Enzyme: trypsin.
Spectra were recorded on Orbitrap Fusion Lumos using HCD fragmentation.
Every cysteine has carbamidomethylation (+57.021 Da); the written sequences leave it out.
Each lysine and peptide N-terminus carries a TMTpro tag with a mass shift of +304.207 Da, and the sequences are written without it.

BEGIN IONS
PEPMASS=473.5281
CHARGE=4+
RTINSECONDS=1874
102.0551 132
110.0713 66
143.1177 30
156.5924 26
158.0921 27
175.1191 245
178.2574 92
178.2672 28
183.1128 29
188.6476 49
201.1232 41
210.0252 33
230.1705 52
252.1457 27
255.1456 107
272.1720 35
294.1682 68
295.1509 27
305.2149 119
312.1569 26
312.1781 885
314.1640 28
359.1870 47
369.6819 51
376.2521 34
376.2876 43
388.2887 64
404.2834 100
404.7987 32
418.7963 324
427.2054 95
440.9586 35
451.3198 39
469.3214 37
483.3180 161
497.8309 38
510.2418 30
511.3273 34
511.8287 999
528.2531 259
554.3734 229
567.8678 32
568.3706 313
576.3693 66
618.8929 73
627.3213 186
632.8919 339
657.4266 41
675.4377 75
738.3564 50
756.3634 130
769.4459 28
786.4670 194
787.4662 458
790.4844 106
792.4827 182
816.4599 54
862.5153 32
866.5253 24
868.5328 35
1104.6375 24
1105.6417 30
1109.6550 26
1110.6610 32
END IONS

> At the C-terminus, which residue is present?
R (arginine).

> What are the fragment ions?
175.1191: y1 +R
312.1781: y2 +H
156.5924: y2++
427.2054: y3 +D
528.2531: y4 +T
627.3213: y5 +V
314.1640: y5++
756.3634: y6 +E
404.2834: b1 +V
418.7963: b2++ +K
483.3180: b3++ +E
511.8287: b4++ +G
568.3706: b5++ +L
632.8919: b6++ +E
158.0921: y1-NH3
294.1682: y2-H2O
295.1509: y2-NH3
510.2418: y4-H2O
738.3564: y6-H2O
369.6819: y6-H2O++
376.2876: a1
183.1128: internal-VT-H2O
201.1232: internal-VT
102.0551: imm E
110.0713: imm H
305.2149: tag ion

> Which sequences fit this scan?
VKEGLEVTDHR
Conf.: 99%

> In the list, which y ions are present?
y1, y2, y3, y4, y5 and y6.

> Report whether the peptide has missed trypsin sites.
1 found, after K2.

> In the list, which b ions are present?
b1, b2, b3, b4, b5 and b6.

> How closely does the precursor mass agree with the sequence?
Error +0.7 ppm vs. calculated m/z 473.5278.